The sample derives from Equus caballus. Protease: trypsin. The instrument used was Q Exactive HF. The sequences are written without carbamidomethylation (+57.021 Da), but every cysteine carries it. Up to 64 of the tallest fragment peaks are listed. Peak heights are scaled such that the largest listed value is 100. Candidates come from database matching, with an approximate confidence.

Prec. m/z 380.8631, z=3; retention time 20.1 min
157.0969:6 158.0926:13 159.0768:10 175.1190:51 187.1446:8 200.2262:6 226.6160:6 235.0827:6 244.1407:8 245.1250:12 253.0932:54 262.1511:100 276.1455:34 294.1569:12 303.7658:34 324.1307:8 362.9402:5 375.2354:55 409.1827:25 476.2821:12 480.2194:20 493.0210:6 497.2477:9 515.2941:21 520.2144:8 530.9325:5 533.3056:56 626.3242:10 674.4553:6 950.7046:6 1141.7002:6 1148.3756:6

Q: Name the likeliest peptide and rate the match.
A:
* GVHDAQGTLSR (99%)

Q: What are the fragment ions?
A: 157.0969 b2, 158.0926 y1-NH3, 159.0768 int GT, 175.1190 y1, 244.1407 y2-H2O, 245.1250 y2-NH3, 253.0932 int HD, 262.1511 y2, 276.1455 b3-H2O, 294.1569 b3, 324.1307 int HDA, 375.2354 y3, 409.1827 b4, 476.2821 y4, 480.2194 b5, 515.2941 y5-H2O, 533.3056 y5

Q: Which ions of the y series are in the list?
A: y1, y2, y3, y4 and y5.

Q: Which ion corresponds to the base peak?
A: m/z 262.1511 is identified as y2, representing the last 2 residues (SR), charge 1+.

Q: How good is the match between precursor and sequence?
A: Error in ppm: -0.8 (calculated m/z 380.8634).